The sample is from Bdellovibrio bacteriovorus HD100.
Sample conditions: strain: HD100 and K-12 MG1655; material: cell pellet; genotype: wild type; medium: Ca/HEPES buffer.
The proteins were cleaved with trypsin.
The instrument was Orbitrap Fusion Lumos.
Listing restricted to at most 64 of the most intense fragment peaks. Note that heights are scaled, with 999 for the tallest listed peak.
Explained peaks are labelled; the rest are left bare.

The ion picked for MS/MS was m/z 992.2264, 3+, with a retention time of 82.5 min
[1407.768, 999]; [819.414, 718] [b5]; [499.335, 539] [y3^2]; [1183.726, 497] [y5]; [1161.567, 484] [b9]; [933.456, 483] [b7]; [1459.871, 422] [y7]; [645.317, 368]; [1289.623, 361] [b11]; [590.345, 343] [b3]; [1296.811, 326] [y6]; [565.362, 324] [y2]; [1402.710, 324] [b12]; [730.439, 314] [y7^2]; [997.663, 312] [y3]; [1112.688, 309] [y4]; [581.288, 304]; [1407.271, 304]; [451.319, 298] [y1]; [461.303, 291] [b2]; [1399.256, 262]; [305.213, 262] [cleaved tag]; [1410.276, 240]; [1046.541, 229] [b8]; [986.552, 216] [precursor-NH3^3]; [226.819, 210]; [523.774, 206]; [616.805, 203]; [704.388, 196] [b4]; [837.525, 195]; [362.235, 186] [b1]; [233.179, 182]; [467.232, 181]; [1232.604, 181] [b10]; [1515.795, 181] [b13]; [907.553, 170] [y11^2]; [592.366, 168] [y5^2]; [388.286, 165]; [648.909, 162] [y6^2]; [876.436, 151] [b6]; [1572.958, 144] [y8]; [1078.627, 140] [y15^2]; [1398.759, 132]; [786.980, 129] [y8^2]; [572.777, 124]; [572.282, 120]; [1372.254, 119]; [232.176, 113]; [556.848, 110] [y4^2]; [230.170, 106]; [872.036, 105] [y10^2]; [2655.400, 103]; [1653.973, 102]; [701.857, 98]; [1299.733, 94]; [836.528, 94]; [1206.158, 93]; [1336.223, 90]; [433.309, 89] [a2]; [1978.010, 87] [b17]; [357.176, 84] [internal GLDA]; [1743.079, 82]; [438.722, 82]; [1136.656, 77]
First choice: (tmtpro)-GVENDGGLDAGLIYLADK(tmtpro)NK(tmtpro)
Conf.: near certain
Mods: a TMTpro tag on the N-terminus, a TMTpro tag on K18 and a TMTpro tag on K20 | Error: -0.6 ppm | Matched intensity: 63% | Bond coverage: 19 of 19 | Protein match: Uncharacterized protein (Bd2212, Q6ML11) | Protein positions: 350-369 | Organism: Bdellovibrio bacteriovorus | Measured neutral mass: 2973.657 Da